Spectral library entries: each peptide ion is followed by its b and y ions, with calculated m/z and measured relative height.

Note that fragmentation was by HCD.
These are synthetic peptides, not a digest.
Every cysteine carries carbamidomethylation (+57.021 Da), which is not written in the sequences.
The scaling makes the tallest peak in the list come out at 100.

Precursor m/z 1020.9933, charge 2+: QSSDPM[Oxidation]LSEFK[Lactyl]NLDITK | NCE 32
{147.113, 33} <y1+>
{216.098, 27} <b2+>
{248.160, 47} <y2+>
{303.130, 5} <b3+>
{361.245, 22} <y3+>
{418.157, 26} <b4+>
{476.271, 31} <y4+>
{515.210, 3} <b5+>
{589.356, 16} <y5+>
{662.245, 10} <b6+>
{703.398, 37} <y6+>
{763.892, 1} <y12++>
{775.329, 14} <b7+>
{783.361, 1} <b13++>
{812.419, 100} <y13++>
{840.875, 1} <b14++>
{862.361, 3} <b8+>
{897.417, 3} <b15++>
{903.515, 26} <y7+>
{913.448, 1} <y15++>
{956.964, 3} <y16++>
{991.404, 5} <b9+>
{1050.583, 35} <y8+>
{1138.472, 4} <b10+>
{1179.626, 25} <y9+>
{1266.658, 81} <y10+>
{1338.588, 3} <b11+>
{1379.742, 35} <y11+>
{1526.777, 3} <y12+>
{1565.715, 1} <b13+>
{1623.830, 28} <y13+>
{1680.742, 2} <b14+>
{1738.857, 3} <y14+>
{1793.826, 1} <b15+>
{1825.889, 3} <y15+>

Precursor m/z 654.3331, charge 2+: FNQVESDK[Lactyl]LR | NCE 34
{175.119, 88} <y1+>
{262.119, 16} <b2+>
{488.319, 12} <y3+>
{489.246, 9} <b4+>
{603.346, 9} <y4+>
{690.378, 24} <y5+>
{819.421, 100} <y6+>
{918.489, 55} <y7+>
{1046.548, 18} <y8+>
{1160.591, 11} <y9+>

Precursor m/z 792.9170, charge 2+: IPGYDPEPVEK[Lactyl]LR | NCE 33
{175.119, 12} <y1+>
{211.144, 4} <b2+>
{268.166, 4} <b3+>
{288.203, 1} <y2+>
{407.245, 3} <y6++>
{488.319, 4} <y3+>
{520.293, 4} <y8++>
{546.256, 12} <b5+>
{617.362, 3} <y4+>
{716.430, 1} <y5+>
{736.375, 18} <y12++>
{772.351, 2} <b7+>
{813.483, 29} <y6+>
{942.525, 3} <y7+>
{1039.578, 100} <y8+>
{1154.605, 16} <y9+>
{1317.668, 3} <y10+>
{1374.690, 14} <y11+>
{1471.743, 4} <y12+>

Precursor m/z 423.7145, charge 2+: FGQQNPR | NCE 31
{175.119, 18} <y1+>
{205.097, 29} <b2+>
{257.640, 1} <y4++>
{272.172, 48} <y2+>
{321.670, 5} <y5++>
{333.156, 14} <b3+>
{350.180, 6} <y6++>
{386.215, 28} <y3+>
{461.214, 2} <b4+>
{514.273, 60} <y4+>
{575.257, 1} <b5+>
{642.332, 35} <y5+>
{672.310, 1} <b6+>
{699.353, 100} <y6+>